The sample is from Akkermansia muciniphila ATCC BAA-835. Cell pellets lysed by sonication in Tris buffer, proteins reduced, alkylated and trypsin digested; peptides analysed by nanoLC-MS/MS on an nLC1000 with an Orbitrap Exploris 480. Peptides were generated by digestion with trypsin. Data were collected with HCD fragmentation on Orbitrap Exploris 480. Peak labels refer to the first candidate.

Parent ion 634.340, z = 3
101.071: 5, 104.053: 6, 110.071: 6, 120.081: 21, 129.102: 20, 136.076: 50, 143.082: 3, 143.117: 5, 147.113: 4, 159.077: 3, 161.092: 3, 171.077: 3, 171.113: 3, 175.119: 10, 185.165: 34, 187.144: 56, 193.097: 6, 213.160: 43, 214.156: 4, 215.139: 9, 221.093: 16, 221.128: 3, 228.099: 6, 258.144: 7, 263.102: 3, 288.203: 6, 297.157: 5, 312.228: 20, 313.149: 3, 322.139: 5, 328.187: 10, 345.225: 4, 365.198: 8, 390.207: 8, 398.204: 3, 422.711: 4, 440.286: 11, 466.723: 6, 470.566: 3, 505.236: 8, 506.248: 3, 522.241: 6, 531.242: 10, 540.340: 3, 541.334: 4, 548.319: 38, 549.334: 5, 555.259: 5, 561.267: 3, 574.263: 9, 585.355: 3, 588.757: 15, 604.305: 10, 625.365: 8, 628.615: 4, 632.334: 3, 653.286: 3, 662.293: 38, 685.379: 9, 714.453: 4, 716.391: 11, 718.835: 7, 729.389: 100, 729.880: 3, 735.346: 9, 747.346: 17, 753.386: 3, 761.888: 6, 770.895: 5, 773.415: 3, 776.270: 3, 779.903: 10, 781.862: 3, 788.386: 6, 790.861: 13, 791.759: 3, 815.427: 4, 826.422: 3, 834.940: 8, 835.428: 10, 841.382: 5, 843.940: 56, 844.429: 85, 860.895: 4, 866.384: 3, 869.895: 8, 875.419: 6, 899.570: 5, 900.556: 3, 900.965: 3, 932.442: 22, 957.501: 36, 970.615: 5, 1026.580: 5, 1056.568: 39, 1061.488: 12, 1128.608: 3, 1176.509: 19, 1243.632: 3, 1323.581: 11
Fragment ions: y1 +K 147.113, y8 1128.608, y9 +D 1243.632, y11++ +TL 729.389, y12++ +T 779.903, y13++ +A 815.427, y14++ +G 843.940, b2 +TI 215.139, b8 773.415, y1-H2O 129.102, y2-H2O 258.144, y12-H2O++ 770.895, y14-H2O++ 834.940, y14-NH3++ 835.428, a2 187.144, imm. Y 136.076
Top hit: TIGATTLDEYRKYIEK
Estimated confidence: fairly confident, 90%
Chemical formula: C85H137N21O28; Calculated monoisotopic mass: 1899.9942 Da; Matched intensity: 30%; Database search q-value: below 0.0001; From protein: Chaperone protein ClpB (clpB, B2UQD4); Residues: 309-324; Organism: Akkermansia muciniphila; Observed mass: 1899.998 Da
Apparently also in the isolation window: YGTSGLFDEGSCHPYLR [z=3] - y1 175.119, b2 221.093, y2 288.203, b3 322.139, y4 548.319, y5 685.379, y6 788.386, y7 875.419, y8 932.442, y9 1061.488, y10 1176.509, y11 1323.581